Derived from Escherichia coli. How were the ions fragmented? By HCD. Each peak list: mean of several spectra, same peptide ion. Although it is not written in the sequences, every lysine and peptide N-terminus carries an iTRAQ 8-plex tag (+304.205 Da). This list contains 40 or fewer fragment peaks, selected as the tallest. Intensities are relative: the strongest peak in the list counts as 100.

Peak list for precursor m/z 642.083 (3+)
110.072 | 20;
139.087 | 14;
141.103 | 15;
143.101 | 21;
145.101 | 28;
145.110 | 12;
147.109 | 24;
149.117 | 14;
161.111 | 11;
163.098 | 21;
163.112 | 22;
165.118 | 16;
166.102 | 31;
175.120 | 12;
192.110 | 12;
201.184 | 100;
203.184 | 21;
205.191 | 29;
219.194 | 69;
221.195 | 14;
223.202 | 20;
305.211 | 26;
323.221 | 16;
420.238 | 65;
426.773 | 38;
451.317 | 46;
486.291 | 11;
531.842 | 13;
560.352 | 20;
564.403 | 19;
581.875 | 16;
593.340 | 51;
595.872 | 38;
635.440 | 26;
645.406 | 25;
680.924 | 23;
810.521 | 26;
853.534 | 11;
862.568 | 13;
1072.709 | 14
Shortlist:
1) DKPLGAVALK - very strong
Calculated mass: 1923.2285 Da; Bond coverage: 8 of 9; Protein: Maltose/maltodextrin-binding periplasmic protein (malE, P0AEX9)
Fragment annotation:
- 305.211: cleaved tag
- 420.238: b1
- 426.773: b2++
- 451.317: y1
- 531.842: b4++
- 560.352: b5++
- 564.403: y2
- 595.872: b6++
- 635.440: y3
- 645.406: b7++
- 680.924: b8++
- 862.568: y6
- 1072.709: y8